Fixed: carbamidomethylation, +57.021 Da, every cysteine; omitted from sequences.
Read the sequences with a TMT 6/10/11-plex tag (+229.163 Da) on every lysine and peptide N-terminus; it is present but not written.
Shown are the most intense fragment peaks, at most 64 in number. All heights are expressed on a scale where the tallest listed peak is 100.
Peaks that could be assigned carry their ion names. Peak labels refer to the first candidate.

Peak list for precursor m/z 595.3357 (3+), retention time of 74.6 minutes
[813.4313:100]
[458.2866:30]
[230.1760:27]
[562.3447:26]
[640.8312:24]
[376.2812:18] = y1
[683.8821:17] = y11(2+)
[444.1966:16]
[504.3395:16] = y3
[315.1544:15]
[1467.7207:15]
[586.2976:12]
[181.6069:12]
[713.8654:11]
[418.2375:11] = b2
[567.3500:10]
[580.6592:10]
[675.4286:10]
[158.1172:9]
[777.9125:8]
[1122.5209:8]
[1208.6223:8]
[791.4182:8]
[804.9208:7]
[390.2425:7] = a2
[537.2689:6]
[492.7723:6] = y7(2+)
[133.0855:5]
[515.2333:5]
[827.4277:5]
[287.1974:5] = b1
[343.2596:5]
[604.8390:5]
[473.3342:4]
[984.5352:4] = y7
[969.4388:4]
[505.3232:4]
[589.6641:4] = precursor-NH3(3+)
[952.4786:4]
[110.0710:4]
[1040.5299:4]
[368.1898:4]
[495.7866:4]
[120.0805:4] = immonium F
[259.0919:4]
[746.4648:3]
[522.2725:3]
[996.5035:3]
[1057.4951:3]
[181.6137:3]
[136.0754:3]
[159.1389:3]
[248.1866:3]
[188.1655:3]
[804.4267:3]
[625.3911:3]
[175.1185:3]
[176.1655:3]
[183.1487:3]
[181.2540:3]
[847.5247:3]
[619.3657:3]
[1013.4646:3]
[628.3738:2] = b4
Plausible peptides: {"GMPIATPVFDGAK with a sodium ion in place of a proton (+21.982 Da); the site is not settled": 0.40}

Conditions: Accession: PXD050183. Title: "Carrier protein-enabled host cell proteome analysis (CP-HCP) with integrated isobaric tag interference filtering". The sample under study is from Escherichia coli. The digest was prepared with trypsin. Spectra from Orbitrap Fusion, fragmentation method HCD.